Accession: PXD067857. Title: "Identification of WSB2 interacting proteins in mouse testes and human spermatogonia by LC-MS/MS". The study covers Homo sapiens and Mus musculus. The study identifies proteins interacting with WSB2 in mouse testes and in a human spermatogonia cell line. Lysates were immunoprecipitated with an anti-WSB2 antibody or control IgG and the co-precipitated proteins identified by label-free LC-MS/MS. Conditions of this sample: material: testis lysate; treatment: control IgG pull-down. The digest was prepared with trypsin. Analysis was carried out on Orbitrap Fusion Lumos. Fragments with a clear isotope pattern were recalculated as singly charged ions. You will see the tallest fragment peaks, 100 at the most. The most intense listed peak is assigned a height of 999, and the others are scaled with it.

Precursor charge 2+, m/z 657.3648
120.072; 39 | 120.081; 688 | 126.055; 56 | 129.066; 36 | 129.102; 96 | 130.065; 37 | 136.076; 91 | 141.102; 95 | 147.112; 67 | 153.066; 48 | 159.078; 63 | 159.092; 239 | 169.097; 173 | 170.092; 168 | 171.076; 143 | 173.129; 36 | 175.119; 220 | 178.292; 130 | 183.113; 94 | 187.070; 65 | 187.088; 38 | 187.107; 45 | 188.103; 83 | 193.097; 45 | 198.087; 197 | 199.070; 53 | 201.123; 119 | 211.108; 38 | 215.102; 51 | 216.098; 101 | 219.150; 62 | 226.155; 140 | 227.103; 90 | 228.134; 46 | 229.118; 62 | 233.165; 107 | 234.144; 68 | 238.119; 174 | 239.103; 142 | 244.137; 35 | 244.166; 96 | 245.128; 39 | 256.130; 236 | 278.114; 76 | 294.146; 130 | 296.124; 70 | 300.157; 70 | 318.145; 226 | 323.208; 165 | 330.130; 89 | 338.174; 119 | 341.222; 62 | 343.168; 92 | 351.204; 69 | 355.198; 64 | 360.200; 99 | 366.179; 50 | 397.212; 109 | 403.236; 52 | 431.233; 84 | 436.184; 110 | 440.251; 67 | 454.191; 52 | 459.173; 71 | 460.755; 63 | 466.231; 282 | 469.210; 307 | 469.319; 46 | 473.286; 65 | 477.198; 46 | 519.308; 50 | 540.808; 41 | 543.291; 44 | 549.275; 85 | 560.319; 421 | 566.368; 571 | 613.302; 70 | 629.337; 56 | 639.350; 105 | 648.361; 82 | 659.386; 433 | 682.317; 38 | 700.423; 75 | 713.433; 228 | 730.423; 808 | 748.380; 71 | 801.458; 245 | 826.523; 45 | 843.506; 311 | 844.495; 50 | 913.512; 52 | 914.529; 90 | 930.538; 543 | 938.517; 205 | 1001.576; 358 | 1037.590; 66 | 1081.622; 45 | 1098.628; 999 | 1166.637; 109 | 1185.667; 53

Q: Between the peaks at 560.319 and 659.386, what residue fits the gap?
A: The gap amounts to 99.067; the matching residue is valine (V) at residue mass 99.068.

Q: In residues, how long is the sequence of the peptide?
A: 13 residues long.

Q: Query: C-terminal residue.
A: R = arginine.

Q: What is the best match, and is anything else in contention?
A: QSPASLAVSLGQR, 99%

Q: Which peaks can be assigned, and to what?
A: y11 = 1098.628 | y7 = 730.423 | y9 = 930.538 | y6 = 659.386 | y5 = 560.319 | y10 = 1001.576 | y8 = 843.506 | int. SPA = 256.130 | y1 = 175.119 | b2-18 = 198.087 | int. SPA-18 = 238.119 | b2 = 216.098 | y3 = 360.200 | a2 = 188.103 | precursor-18(2+) = 648.361 | b3-17 = 296.124 | int. PASLA = 440.251 | y4 = 473.286 | y12 = 1185.667 | b2-17 = 199.070 | y9-17 = 913.512 | b5-17 = 454.191 | b4-18 = 366.179 | y5-17 = 543.291 | y11-18(2+) = 540.808

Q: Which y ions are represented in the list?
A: y1, y3, y4, y5, y6, y7, y8, y9, y10, y11 and y12.

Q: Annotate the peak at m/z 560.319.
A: The ion observed at m/z 560.319 is y5. It represents the last 5 residues (SLGQR), charge 1+.

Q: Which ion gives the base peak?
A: m/z 1098.628: y11, the last 11 residues (PASLAVSLGQR), charge 1+.